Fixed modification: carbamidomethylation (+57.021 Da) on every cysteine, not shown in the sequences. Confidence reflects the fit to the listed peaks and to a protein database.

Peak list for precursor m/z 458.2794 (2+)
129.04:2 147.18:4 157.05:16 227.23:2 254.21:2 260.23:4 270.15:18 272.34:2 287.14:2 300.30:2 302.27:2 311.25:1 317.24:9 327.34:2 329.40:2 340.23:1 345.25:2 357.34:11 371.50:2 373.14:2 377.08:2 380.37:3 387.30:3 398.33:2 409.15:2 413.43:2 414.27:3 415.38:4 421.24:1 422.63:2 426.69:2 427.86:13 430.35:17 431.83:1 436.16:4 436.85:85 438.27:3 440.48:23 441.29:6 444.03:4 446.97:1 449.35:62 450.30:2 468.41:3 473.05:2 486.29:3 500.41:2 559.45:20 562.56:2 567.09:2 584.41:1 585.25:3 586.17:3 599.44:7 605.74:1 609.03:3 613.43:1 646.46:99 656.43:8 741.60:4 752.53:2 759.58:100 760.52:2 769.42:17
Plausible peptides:
* [Carbamyl]-ILSELGIK (prob. 85%)
Modifications: carbamylation on the N-terminus
Elemental formula: C41H74N10O13
Precursor error: +0.6 ppm
Share of listed intensity explained: 66%
Backbone bonds with an ion: 7 of 7
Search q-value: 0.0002
Protein's organism: Bacillus subtilis
Observed mass: 914.544 Da
Order not shown by the fragments: none
Explained peaks: 147.18 -> y1, 157.05 -> b1, 260.23 -> y2, 270.15 -> b2, 300.30 -> y3-NH3, 317.24 -> y3, 329.40 -> a3, 357.34 -> b3, 380.37 -> y7^2+, 430.35 -> y4, 449.35 -> p-H2O^2+, 468.41 -> b4-H2O, 486.29 -> b4, 559.45 -> y5, 599.44 -> b5, 646.46 -> y6, 656.43 -> b6, 759.58 -> y7, 760.52 -> y7 M+1, 769.42 -> b7

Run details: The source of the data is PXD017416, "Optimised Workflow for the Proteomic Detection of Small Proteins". The sample was obtained from Bacillus subtilis subsp. subtilis str. 168. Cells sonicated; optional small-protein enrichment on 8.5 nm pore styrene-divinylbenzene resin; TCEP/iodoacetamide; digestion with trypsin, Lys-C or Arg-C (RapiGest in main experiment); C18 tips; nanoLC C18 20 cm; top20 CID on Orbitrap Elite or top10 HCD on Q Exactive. Conditions of this sample: strain: 168 trp+; material: cells; extract: Lys-C digest; method: LTQ Orbitrap Elite, CID. Proteins were subjected to digestion with trypsin. The data were collected using CID fragmentation. Fragment tolerance: 0.5 m/z.